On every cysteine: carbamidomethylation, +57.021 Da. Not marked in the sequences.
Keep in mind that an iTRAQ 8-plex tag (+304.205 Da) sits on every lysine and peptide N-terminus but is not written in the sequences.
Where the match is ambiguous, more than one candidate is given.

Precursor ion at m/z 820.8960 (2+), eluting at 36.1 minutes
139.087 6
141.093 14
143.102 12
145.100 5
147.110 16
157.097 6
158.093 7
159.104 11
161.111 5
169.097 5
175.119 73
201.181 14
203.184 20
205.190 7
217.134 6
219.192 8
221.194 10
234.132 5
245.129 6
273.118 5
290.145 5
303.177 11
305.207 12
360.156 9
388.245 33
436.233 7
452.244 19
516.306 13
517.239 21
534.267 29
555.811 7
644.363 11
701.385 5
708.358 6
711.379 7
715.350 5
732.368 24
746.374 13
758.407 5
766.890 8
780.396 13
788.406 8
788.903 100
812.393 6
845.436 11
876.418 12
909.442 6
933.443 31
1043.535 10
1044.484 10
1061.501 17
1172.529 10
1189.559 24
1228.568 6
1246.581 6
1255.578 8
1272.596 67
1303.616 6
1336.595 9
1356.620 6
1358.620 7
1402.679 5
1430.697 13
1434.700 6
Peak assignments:
  158.09 y(1)-NH3
  175.12 y(1)
  273.12 y(2)-NH3
  290.15 y(2)
  360.16 int(PFD)
  452.24 b(1)
  516.31 b(2)-CH4SO
  517.24 y(4)-NH3
  534.27 y(4)
  644.36 b(3)-CH4SO
  701.39 b(4)-CH4SO
  732.37 y(6)
  758.41 b(5)-CH4SO
  788.90 p-CH4SO²⁺
  812.39 p-NH3²⁺
  876.42 y(8)
  909.44 b(6)
  933.44 y(9)
  1061.50 y(10)
  1172.53 y(11)-NH3
  1189.56 y(11)
Rank 1: M[Oxidation]QQGGSPTPFDR
Estimated confidence: 0.99
Not ruled out: none
Mods: oxidation on M1
Elemental formula: C62[13C]7H109N20[15N]O23S
Monoisotopic mass: 1639.7931 Da
Precursor mass error: -9.5 ppm
Intensity explained: 49%
Backbone bonds with an ion: 8 of 11
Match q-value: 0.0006
Order not shown by the fragments: G5-S6, P7-T8, P9-F10

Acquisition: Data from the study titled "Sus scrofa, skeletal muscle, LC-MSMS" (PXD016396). Organism: Sus scrofa domesticus. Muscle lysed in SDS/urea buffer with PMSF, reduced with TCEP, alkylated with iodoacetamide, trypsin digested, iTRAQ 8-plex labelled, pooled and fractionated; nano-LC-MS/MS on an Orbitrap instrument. Sample details: run type: fraction series; strain: Duroc x Landrace x Large White crossbred; material: longissimus dorsi skeletal muscle; multiplexed diets: control (1.31% lysine), lysine deficiency (0.83% lysine), lysine rescue, pooled reference; fraction: 14. The proteins underwent trypsin digestion. For these measurements the instrument was Orbitrap Fusion and fragmentation was done by HCD.